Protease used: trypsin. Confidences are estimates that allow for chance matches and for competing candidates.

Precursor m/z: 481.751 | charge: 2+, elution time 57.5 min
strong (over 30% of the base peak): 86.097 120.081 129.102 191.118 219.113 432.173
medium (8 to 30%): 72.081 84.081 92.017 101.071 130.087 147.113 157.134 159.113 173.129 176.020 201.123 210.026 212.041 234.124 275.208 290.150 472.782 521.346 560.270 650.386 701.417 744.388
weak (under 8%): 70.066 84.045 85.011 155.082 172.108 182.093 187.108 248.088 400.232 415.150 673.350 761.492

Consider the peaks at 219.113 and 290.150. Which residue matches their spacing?
The interval measures 71.037 and matches alanine (A), residue mass 71.037.

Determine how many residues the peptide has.
Residue count: 9.

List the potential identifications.
1. AFAIKPSND, very strong, 99%

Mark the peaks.
248.088 (y(2)), 432.173 (y(4)), 560.270 (y(5)), 673.350 (y(6)), 744.388 (y(7)), 219.113 (b(2)), 290.150 (b(3)), 415.150 (y(4)-17), 191.118 (a(2)), 70.066 (Imm-P), 84.081 (Imm-K-17), 86.097 (Imm-L/I), 120.081 (Imm-F)

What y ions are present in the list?
y2, y4, y5, y6 and y7.